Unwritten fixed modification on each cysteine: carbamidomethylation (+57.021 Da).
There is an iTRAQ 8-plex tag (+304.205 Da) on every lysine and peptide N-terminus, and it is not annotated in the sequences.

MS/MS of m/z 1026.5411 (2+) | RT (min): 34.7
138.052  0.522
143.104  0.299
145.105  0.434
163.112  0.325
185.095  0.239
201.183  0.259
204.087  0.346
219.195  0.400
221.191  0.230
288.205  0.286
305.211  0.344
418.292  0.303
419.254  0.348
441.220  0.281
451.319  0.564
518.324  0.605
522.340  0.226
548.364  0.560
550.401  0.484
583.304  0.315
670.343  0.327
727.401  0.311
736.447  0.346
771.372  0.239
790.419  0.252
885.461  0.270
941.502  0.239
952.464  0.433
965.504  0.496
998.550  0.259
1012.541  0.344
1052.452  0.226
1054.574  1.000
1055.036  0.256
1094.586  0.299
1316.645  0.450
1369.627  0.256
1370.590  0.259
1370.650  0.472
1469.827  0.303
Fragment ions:
451.319: y1
550.401: y2
736.447: y4
998.550: y6
1469.827: y11
583.304: b2
670.343: b3
771.372: b4
941.502: b6
1054.574: b7
1316.645: b9
1094.586: y7-NH3
305.211: cleaved tag
ID: YDSTLGIFDADVK 0.99
PTMs: only the fixed ones
Calculated monoisotopic mass: 2051.1036 Da
Precursor mass error: -17.5 ppm
Intensity explained: 36%
Cleavages seen: 8 of 12
Neutral mass: 2051.068 Da

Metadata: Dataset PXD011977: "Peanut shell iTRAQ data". Species of origin: Arachis hypogaea. Conditions of this sample: run type: fraction series; material: shell; extract: high-pH reversed-phase peptide fraction; itraq channels: mixed treatment conditions. The protease used was trypsin. Data were collected on TripleTOF 5600.